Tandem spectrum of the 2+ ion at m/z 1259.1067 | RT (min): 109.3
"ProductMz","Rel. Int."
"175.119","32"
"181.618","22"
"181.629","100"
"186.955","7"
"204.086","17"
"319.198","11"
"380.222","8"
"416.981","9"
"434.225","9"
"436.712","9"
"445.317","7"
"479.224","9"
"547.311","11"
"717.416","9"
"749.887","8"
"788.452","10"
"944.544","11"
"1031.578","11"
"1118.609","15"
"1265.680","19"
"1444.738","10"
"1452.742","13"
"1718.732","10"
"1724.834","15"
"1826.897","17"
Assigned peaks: y3 at 319.198, y4 at 434.225, y5 at 547.311, y7 at 717.416, y8 at 788.452, y10 at 944.544, y11 at 1031.578, y12 at 1118.609, y13 at 1265.680, y18 at 1724.834
Candidate sequences:
#1 DVGSFSVTSGEDAFSSGVAGIIDTAK (90%)
Modifications: none | Precursor mass error: +2.8 ppm | Backbone bonds with an ion: 10 of 25 | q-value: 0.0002 | Neutral mass: 2516.199 Da | Order not shown by the fragments: D1-T8, S9-A13, G17-V18, G20-I21, T24-K26

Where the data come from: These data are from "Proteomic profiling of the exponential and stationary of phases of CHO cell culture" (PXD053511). Sample origin: Cricetulus griseus. The sample: strain: CHO-K1GS (non-antibody producing); material: cell pellet; medium: CD FortiCHO with 4 mM L-glutamine; treatment: cycloheximide before harvest; dose: 100 µg/ml for 5 min; time: 96 h (exponential phase). Proteins were proteolysed with trypsin. Acquired on Orbitrap Eclipse with HCD.